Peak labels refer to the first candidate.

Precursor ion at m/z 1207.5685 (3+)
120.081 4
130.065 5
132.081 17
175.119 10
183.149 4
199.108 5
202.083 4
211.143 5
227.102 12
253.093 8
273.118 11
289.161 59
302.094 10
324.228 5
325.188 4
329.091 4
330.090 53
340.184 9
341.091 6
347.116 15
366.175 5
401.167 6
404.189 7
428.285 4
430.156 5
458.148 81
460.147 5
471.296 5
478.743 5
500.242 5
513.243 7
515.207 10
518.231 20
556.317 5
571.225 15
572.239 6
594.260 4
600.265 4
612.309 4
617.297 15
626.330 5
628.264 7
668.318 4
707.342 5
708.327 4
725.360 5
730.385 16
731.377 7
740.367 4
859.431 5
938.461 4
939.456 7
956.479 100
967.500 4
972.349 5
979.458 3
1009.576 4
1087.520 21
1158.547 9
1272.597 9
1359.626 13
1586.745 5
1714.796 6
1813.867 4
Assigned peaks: 175.12 (y1 +R); 289.16 (y3 +GG); 404.19 (y4 +D); 518.23 (y5 +N); 617.30 (y6 +V); 730.39 (y7 +L); 859.43 (y8 +E); 956.48 (y9 +P); 478.74 (y9++); 1087.52 (y10 +M); 1158.55 (y11 +A); 1272.60 (y12 +N); 1359.63 (y13 +S); 1586.75 (y16 +GGL); 1714.80 (y18 +GA); 1813.87 (y19 +V); 330.09 (b2 +C[Pyro-carbamidomethyl]W); 458.15 (b3 +Q); 571.23 (b4 +L); 972.35 (b8); 600.27 (y6-NH3); 938.46 (y9-H2O); 939.46 (y9-NH3); 302.09 (a2); 430.16 (a3); 183.15 (int(PI-CO)); 199.11 (int(PE-CO)); 202.08 (int(SN)); 211.14 (int(PI)); 227.10 (int(PE)); 253.09 (int(HD)); 273.12 (int(SNA)); 324.23 (int(PIL)); 325.19 (int(NPI)); 340.18 (int(PEL)); 366.18 (int(IHD)); 401.17 (int(LGDD)); 471.30 (int(PILF)); 513.24 (int(FIHD)); 120.08 (imm(F))
Candidate: C[Pyro-carbamidomethyl]WQLGDDNPILFIHDVGAGGLSNAMPELVNDGGR
Confidence in the match: 75%
Competing matches: none of these (confidence 25%)
Neutral mass: 3619.684 Da

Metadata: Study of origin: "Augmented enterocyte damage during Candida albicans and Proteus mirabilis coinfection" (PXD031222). The study's record names Candida albicans and Proteus mirabilis HI4320. The sample: strain: HI4320; medium: KBM cell culture medium; treatment: none (unconditioned medium); time: 5 h. Digestion enzyme: trypsin. What were the spectra measured on? Q Exactive HF.